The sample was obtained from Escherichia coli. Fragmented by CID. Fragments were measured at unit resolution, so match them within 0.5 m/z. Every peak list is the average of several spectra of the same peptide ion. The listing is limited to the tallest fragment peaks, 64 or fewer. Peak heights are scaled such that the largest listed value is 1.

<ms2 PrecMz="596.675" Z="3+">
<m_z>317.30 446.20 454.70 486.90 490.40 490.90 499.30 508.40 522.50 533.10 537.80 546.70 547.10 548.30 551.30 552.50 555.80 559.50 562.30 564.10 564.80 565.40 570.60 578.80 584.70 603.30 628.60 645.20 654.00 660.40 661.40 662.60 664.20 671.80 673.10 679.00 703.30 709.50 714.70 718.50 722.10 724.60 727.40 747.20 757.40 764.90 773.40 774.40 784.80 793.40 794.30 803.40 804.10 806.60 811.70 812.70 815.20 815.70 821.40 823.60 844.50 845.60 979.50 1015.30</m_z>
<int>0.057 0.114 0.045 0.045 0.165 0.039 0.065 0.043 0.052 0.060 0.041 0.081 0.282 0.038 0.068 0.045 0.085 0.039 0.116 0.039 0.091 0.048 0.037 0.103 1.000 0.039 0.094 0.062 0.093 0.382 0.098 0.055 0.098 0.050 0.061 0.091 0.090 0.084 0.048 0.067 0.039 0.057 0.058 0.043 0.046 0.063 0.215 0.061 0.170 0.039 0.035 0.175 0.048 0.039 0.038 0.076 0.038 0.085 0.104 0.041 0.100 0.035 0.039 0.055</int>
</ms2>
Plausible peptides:
1) GTTTATVLAQAIITEGLK [99%]
Mods: none
Chemical formula: C78H138N20O27
Matched intensity: 30%
Protein match: Chaperonin GroEL (groEL, P0A6F5)
Species: Escherichia coli
Fragment annotation: 446.20 [y4+] | 660.40 [y6+] | 773.40 [y7+] | 844.50 [y8+] | 486.90 [y9++] | 578.80 [y11++] | 628.60 [y12++] | 679.00 [y13++] | 815.70 [y16++] | 564.80 [b12++] | 671.80 [b14++] | 821.40 [b17++] | 555.80 [b12-H2O++] | 661.40 [y6+ isotope] | 774.40 [y7+ isotope] | 845.60 [y8+ isotope]